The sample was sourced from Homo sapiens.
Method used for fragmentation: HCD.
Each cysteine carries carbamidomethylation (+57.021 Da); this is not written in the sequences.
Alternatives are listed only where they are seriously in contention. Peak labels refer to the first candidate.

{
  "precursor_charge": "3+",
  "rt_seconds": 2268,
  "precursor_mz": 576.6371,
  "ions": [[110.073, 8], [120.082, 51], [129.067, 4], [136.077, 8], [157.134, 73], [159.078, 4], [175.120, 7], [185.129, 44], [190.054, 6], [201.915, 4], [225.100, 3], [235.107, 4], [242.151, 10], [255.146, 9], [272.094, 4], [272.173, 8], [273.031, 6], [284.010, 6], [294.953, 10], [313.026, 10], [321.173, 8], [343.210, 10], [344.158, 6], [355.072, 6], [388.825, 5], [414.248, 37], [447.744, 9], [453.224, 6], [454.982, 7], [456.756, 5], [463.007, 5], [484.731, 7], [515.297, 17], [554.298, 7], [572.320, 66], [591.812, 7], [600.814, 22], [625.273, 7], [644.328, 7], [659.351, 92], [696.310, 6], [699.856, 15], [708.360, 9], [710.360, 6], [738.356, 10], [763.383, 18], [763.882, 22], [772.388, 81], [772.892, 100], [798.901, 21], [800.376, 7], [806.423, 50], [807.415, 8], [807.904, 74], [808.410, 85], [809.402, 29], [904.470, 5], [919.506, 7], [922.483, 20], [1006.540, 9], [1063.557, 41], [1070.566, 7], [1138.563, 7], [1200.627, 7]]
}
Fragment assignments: 175.120 = y1 +R, 272.173 = y2 +P, 343.210 = y3 +A, 414.248 = y4 +A, 515.297 = y5 +T, 572.320 = y6 +G, 659.351 = y7 +S, 806.423 = y8 +F, 919.506 = y9 +I, 1006.540 = y10 +S, 1063.557 = y11 +G, 1200.627 = y12 +H, 600.814 = y12 2+, 644.328 = y13 2+ +S, 708.360 = y14 2+ +Q, 772.388 = y16 2+ +GA, 807.904 = y17 2+ +A, 185.129 = b2 +LA, 242.151 = b3 +G, 809.402 = b9, 922.483 = b10 +I, 255.146 = y2-NH3, 321.173 = y7-H2O 2+, 591.812 = y12-H2O 2+, 699.856 = y14-NH3 2+, 763.383 = y16-H2O 2+, 763.882 = y16-NH3 2+, 798.901 = y17-H2O 2+, 904.470 = b10-H2O, 453.224 = b10-NH3 2+, 1138.563 = b12-H2O, 157.134 = a2, 129.067 = internal-AG, 159.078 = internal-GT, 225.100 = internal-SH, 235.107 = internal-FS, 344.158 = internal-GAQS, 110.073 = imm H, 120.082 = imm F, 772.892 = y16 2+ 13C, 808.410 = y17 2+ 13C
Top candidate: LAGAQSHGSIFSGTAAPR
Confidence: secure, 99%
Close rivals: none in contention
Modified residues: none
Calculated mass: 1726.8751 Da
Precursor error: +8.3 ppm
Matched intensity: 88%
Species: Homo sapiens
Measured neutral mass: 1726.889 Da
Stretches of unproven order: none